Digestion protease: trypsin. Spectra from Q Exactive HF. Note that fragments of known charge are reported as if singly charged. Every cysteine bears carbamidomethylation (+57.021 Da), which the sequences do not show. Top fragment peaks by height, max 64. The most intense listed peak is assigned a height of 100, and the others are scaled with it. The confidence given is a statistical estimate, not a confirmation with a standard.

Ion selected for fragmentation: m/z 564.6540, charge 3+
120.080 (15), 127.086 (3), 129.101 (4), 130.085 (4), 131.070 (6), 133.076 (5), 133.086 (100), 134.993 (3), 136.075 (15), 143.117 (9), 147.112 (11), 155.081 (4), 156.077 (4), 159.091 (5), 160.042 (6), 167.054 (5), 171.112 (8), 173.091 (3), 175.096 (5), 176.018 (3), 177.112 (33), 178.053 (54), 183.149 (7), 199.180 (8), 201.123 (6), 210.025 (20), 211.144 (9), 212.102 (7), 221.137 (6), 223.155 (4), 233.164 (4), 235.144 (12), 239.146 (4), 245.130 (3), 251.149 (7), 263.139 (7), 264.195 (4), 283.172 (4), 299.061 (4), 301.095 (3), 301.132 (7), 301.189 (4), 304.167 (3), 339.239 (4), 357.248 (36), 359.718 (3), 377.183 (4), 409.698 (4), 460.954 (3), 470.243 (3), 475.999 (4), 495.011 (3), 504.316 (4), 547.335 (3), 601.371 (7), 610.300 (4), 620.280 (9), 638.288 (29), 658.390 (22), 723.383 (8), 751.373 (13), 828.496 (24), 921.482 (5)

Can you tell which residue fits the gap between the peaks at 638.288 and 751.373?
A gap of 113.085 fits leucine or isoleucine (L/I), residue mass 113.084.

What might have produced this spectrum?
#1 LHSENGILGLGPFPLK (prob. 0.99)

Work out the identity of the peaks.
  147.112 y1
  357.248 y3
  504.316 y4
  601.371 y5
  301.189 y5++
  658.390 y6
  828.496 y8
  251.149 b2
  638.288 b6
  751.373 b7
  921.482 b9
  129.101 y1-H2O
  130.085 y1-NH3
  339.239 y3-H2O
  620.280 b6-H2O
  223.155 a2
  120.080 imm F

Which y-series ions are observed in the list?
y1, y3, y4, y5, y6 and y8.